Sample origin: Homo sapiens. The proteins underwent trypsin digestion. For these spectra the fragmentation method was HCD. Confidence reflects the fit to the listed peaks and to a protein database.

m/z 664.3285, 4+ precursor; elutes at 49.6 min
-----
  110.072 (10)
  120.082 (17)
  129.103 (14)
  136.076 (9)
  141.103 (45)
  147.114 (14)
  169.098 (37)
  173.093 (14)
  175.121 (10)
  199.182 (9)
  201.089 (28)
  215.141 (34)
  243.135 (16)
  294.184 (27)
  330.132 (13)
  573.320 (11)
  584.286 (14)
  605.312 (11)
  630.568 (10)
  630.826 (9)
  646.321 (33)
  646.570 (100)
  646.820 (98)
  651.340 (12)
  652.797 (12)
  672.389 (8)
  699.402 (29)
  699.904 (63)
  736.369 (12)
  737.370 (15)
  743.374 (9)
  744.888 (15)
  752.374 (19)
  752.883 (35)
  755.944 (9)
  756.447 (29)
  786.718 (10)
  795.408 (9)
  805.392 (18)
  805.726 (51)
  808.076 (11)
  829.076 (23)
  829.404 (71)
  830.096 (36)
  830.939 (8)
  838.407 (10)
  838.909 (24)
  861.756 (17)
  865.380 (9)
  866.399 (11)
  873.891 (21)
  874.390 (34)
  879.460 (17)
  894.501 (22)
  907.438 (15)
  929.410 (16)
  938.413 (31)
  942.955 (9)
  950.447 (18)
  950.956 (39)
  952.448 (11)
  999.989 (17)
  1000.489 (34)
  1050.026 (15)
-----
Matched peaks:
175.121  y1
752.883  y12++
838.909  y14++
907.438  y15++
950.956  y16++
1000.489  y17++
1050.026  y18++
786.718  y20+++
805.726  y21+++
829.404  y22+++
861.756  y23+++
646.570  y23++++
169.098  b2
737.370  b8-NH3
141.103  a2
584.286  int PAGMQV
110.072  Imm-H
646.820  y23++++ iso1
Interpretation: APAGMQVVSHGDERPAWLM(ox)SETLR
Match confidence: confident
Elemental formula: C113H180N34O36S2; Precursor mass error: +4.1 ppm; Share of listed intensity explained: 44%; Neutral mass: 2653.285 Da; Residues the ladder does not order: M5-Q6, G11-D12, E13-L23